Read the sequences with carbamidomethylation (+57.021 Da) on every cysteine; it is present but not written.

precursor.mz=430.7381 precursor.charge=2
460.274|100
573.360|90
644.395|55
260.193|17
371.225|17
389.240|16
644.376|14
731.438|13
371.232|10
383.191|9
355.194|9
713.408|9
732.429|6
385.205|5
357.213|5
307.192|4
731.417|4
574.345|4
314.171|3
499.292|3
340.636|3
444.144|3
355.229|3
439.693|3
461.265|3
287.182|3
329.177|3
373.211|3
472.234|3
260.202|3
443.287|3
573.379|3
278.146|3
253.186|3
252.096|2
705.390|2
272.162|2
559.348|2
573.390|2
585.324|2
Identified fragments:
mz,ion
260.193,y2
389.240,y3
460.274,y4
573.360,y5
287.182,y5²⁺
644.395,y6
731.438,y7
472.234,b5
371.232,y3-H2O
713.408,y7-H2O
357.213,y7-H2O²⁺
383.191,b4-H2O
272.162,int(SAL)
314.171,int(LAE)
385.205,int(ALAE)
Ranked matches: {"ESALAELK": "almost certain, 99%"}
Chemical formula: C37H65N9O14
Calculated mass: 859.4651 Da
Bonds covered: 6 of 7
Protein match: 3-oxoacyl-[acyl-carrier-protein] reductase (fabG, A0A290MWV4)
Location: 40-47
Species: Caulobacter vibrioides
Measured neutral mass: 859.462 Da
Residues the ladder does not order: L7-K8

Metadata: Derived from Caulobacter vibrioides. Conditions of this sample: material: whole cells (total protein fraction). Proteins were subjected to digestion with trypsin. The spectra were recorded on timsTOF Pro.